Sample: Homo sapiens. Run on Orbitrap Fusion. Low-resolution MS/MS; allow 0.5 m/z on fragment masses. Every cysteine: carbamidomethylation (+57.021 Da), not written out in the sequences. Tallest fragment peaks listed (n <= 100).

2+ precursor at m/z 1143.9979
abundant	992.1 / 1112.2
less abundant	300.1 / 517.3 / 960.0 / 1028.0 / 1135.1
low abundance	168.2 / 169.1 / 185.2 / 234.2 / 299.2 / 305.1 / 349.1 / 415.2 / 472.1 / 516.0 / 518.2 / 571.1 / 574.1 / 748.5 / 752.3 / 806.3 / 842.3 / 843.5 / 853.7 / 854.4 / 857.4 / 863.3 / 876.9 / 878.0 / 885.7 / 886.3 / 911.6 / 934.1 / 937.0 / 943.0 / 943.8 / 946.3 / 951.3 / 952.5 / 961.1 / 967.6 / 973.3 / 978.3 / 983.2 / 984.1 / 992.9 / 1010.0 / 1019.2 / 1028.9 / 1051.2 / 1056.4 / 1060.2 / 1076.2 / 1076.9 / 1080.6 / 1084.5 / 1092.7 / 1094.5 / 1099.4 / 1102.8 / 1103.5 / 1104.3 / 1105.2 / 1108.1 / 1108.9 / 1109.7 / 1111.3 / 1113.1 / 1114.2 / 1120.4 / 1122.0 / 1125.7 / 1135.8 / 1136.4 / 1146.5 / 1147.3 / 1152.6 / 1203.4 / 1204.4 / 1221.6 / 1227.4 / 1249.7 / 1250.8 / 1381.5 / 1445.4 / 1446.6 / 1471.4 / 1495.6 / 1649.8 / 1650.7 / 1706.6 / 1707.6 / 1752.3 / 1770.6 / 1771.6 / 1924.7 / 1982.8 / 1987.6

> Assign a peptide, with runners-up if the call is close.
1. APK(+8.01)PDGPGGGPGGSHM(+15.99)GGNYGDDR(+10.01) (prob. 99%)

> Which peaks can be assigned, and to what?
185.2 -> y1; 300.1 -> y2; 415.2 -> y3; 472.1 -> y4; 806.3 -> y7; 863.3 -> y8; 857.4 -> y18++; 1770.6 -> y19; 886.3 -> y19++; 1982.8 -> y21; 992.1 -> y21++; 1060.2 -> y22++; 169.1 -> b2; 305.1 -> b3; 517.3 -> b5; 842.3 -> b10; 1135.1 -> precursor-H2O++; 518.2 -> b5 isotope; 1771.6 -> y19 isotope